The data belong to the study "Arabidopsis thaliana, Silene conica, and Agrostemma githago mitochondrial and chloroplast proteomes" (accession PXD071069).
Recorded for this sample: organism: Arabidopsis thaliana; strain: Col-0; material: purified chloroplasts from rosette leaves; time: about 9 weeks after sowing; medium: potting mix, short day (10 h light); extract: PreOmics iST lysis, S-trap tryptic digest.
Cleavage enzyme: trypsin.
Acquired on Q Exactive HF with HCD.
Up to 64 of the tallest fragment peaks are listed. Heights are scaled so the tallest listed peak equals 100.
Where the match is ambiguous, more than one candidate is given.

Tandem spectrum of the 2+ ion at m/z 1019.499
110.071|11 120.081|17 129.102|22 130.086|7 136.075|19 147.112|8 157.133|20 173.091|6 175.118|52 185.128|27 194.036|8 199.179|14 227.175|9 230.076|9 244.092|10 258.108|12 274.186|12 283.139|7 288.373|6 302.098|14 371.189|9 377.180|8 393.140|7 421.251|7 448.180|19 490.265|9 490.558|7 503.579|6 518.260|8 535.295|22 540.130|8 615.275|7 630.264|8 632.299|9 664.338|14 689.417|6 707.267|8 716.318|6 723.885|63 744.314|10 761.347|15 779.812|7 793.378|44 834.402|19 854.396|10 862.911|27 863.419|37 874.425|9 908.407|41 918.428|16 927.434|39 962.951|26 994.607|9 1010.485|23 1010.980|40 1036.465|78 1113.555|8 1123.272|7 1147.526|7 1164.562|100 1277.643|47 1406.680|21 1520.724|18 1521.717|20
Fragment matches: {"175.12": "y1", "274.19": "y2", "421.25": "y3", "535.30": "y4", "664.34": "y5", "793.38": "y6", "908.41": "y7", "1036.47": "y8", "1164.56": "y9", "1277.64": "y10", "1406.68": "y11", "1520.72": "y12", "834.40": "y13^2", "862.91": "y14^2", "927.43": "y15^2", "962.95": "y16^2", "185.13": "b2", "371.19": "b4", "518.26": "b5", "632.30": "b6", "761.35": "b7", "874.43": "b8", "1147.53": "y9-17", "854.40": "y14-17^2", "918.43": "y15-18^2", "615.28": "b6-17", "744.31": "b7-17", "1113.56": "b10-17", "157.13": "a2", "490.27": "a5", "1010.49": "parent-18^2", "1010.98": "parent-17^2", "244.09": "int(NE)", "258.11": "int(AEG)", "448.18": "int(EGFN)", "120.08": "Imm-F", "863.42": "y14^2 M+1", "1521.72": "y12 M+1"}
Match: LAEGFNELKQDEENFVR [almost certain]
PTMs: none; Chemical formula: C89H136N24O31; Share of listed intensity explained: 76%; Bonds covered: 16 of 16; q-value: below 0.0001; Stretches of unproven order: none